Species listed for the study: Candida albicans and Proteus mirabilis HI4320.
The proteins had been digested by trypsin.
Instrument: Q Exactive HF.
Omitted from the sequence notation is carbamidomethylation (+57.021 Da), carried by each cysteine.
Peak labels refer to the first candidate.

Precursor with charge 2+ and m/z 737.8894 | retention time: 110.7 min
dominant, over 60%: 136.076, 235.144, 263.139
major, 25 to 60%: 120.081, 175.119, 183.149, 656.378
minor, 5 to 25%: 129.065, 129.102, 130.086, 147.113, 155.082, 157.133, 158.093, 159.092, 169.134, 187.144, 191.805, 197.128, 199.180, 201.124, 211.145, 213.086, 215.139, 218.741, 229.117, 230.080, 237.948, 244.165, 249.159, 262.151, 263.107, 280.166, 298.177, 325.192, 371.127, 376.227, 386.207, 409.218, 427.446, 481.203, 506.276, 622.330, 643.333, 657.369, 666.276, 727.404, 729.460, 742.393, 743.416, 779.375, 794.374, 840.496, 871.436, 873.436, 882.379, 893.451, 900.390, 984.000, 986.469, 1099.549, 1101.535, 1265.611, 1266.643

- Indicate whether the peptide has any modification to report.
  No modification to report.

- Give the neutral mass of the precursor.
  Neutral mass: 1473.764 Da; formula: (m/z − 1.00728) × 2.

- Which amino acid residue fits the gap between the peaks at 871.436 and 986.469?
  The gap amounts to 115.033; the matching residue is aspartate (D) at residue mass 115.027.

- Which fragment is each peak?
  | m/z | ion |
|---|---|
| 175.12 | y1 +R |
| 262.15 | y2 +S |
| 506.28 | y4 +ML |
| 643.33 | y5 +H |
| 742.39 | y6 +V |
| 871.44 | y7 +E |
| 986.47 | y8 +D |
| 1099.55 | y9 +I |
| 263.14 | b2 +VY |
| 376.23 | b3 +L |
| 158.09 | y1-NH3 |
| 235.14 | a2 |
| 201.12 | internal LS |
| 229.12 | internal ID |
| 481.20 | internal DEVH |
| 136.08 | Imm-Y |

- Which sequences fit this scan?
  VYLIDEVHMLSR
Estimated probability: 0.99

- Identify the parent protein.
  DNA polymerase III subunit gamma/tau (dnaX, B4EU77, Proteus mirabilis), residues 122 to 133.

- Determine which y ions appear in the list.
  y1, y2, y4, y5, y6, y7, y8 and y9.

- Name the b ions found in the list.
  b2 and b3.

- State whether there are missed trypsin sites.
  No.